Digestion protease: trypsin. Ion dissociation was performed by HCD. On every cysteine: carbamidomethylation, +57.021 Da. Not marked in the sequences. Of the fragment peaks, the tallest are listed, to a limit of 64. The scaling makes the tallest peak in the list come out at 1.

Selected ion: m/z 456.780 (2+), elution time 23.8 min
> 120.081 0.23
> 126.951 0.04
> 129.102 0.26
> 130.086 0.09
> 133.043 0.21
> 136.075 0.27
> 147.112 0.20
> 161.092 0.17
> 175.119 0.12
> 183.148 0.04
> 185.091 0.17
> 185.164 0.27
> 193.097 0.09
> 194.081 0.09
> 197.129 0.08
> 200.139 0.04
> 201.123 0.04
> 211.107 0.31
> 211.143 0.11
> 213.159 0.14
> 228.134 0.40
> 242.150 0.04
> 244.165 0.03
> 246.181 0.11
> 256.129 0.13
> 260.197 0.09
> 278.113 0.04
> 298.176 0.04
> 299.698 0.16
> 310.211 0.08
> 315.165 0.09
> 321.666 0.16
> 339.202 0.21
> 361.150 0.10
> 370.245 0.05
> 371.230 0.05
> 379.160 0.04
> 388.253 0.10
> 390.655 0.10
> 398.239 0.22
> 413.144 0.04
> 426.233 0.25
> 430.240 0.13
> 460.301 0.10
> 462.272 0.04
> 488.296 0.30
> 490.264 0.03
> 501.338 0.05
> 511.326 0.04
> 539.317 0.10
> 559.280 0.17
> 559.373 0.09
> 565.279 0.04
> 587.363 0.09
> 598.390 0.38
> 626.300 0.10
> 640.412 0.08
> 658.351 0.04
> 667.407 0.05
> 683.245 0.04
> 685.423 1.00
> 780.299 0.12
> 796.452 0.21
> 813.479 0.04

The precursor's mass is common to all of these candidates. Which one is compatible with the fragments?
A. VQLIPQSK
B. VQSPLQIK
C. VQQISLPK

VQSPLQIK, labeled B. Matches (b and y ions) = 4 for A, 10 for B and 5 for C.

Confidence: secure, 99%
What each peak is: y6 (685.423) | b2 (228.134) | y5 (598.390) | b2-NH3 (211.107) | y1-H2O (129.102) | int. QSPL (426.233) | y7-H2O 2+ (398.239) | y7-NH3 (796.452) | int. PLQ (339.202) | y1 (147.112) | y5 2+ (299.698) | y3 (388.253) | y1-NH3 (130.086) | b3 (315.165) | y2 (260.197) | y3-H2O (370.245) | y4 (501.338) | y3-NH3 (371.230) | y6-H2O (667.407) | a2 (200.139) | y7 (813.479) | int. SPL (298.176)